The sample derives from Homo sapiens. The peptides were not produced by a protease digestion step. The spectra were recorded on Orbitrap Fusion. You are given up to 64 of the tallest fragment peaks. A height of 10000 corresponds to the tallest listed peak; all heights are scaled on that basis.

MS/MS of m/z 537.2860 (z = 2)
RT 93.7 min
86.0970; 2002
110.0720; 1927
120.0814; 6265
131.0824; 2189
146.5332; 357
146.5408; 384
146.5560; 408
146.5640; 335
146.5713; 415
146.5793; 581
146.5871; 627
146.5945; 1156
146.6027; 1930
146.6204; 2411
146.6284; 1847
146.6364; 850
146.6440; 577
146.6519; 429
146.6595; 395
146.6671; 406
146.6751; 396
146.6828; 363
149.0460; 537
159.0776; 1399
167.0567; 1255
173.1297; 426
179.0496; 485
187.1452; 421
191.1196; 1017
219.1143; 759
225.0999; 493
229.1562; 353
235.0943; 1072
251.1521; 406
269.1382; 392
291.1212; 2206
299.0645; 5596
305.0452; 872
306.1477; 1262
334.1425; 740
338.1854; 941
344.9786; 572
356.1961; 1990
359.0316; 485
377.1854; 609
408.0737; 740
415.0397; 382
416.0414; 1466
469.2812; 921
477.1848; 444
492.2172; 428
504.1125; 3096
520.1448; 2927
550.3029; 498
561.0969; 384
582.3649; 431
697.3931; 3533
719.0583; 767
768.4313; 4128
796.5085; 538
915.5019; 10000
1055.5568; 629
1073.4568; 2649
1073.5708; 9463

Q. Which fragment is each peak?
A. 915.5019: y(8) | 1073.5708: parent | 120.0814: imm F | 768.4313: y(7) | 697.3931: y(6) | 131.0824: a(2) | 86.0970: imm L/I | 356.1961: y(3) | 110.0720: imm H | 159.0776: b(2) | 306.1477: b(3) | 191.1196: int(AF-CO) | 338.1854: y(3)-H2O | 469.2812: y(4) | 219.1143: int(AF) | 334.1425: int(FAD) | 377.1854: b(4) | 225.0999: int(HS) | 582.3649: y(5) | 492.2172: b(5) | 251.1521: int(IH)

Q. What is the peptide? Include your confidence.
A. SAFADIIHSL (99%)

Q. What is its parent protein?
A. Acyl-CoA (8-3)-desaturase (FADS1, O60427), residues 421 to 430.

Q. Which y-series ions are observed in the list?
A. y3, y4, y5, y6, y7 and y8.